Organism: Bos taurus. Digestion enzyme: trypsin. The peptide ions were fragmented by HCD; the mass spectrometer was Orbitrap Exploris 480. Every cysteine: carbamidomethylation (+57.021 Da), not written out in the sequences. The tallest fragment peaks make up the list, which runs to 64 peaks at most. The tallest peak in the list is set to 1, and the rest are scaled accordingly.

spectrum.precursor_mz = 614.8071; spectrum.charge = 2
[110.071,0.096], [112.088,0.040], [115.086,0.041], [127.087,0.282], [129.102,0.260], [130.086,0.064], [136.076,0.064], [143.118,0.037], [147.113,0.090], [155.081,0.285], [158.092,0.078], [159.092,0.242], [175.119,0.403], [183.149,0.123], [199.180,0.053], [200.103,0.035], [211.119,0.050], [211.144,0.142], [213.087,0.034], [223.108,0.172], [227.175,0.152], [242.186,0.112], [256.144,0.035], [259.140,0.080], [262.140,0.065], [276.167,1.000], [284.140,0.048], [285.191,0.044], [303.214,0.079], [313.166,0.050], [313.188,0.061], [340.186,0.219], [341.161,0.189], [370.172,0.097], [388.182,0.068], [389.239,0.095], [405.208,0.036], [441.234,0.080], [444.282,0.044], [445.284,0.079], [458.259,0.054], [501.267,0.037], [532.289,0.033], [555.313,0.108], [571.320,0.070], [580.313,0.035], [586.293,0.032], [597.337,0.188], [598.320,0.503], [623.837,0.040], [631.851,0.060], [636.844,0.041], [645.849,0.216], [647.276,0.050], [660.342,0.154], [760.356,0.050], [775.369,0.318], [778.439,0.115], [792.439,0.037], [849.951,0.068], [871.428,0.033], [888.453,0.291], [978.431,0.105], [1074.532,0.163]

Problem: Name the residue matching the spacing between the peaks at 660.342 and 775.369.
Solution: Taking the difference yields 115.027, in agreement with aspartate (D), residue mass 115.027.

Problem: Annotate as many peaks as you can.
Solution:
- y1, 147.113
- y2, 303.214
- y4, 532.289
- y5, 660.342
- y6, 775.369
- y7, 888.453
- y8, 1074.532
- y9(2+), 586.293
- b2, 155.081
- b3, 341.161
- y1-H2O, 129.102
- y1-NH3, 130.086
- y7-NH3, 871.428
- a2, 127.087
- a3, 313.166
- Imm-R-NH3, 112.088
- Imm-W, 159.092

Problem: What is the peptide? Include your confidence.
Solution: GPWLDQNDRK
Estimated probability: 99%

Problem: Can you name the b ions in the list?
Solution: b2 and b3.

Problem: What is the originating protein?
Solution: NADH dehydrogenase [ubiquinone] 1 alpha subcomplex subunit 10, mitochondrial (NDUFA10, A0AAA9SAR7), residues 355 to 364.